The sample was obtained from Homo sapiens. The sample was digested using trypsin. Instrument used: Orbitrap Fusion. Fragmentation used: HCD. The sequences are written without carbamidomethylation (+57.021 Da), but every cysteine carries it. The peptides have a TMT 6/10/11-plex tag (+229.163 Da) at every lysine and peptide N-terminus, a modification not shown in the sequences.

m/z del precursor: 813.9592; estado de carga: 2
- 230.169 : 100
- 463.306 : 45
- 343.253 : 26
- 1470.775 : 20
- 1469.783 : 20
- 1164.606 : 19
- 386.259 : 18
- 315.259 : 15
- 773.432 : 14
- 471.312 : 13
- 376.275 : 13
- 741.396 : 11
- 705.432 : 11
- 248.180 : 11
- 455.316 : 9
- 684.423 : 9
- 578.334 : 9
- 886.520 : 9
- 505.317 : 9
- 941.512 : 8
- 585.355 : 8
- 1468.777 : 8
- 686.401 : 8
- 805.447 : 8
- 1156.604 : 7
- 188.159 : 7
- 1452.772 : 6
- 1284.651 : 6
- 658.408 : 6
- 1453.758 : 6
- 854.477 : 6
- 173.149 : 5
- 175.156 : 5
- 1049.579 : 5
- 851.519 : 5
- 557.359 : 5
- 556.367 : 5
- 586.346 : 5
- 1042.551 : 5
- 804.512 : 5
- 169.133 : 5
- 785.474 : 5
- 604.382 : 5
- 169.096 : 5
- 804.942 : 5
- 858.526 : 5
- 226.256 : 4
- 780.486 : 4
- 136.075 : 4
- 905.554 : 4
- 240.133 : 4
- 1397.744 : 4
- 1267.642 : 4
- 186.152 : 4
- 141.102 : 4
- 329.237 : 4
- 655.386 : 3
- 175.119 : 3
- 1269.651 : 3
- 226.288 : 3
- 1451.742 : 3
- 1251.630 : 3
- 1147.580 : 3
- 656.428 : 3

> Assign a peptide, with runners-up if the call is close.
LQNTSLYDSK
ID confidence: confident, 99%
Other candidates: none found

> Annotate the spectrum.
{"376.28": "y1", "463.31": "y2", "578.33": "y3", "741.40": "y4", "854.48": "y5", "941.51": "y6", "1042.55": "y7", "1156.60": "y8", "1284.65": "y9", "343.25": "b1", "471.31": "b2", "585.36": "b3", "686.40": "b4", "773.43": "b5", "886.52": "b6", "1049.58": "b7", "1164.61": "b8", "1251.63": "b9", "1267.64": "y9-NH3", "1147.58": "b8-NH3", "315.26": "a1", "557.36": "a3", "658.41": "a4", "858.53": "a6", "805.45": "precursor-NH3^2+", "136.08": "imm. Y", "230.17": "cleaved tag"}

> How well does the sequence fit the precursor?
Theory gives m/z 813.9588; the error is then +0.5 ppm.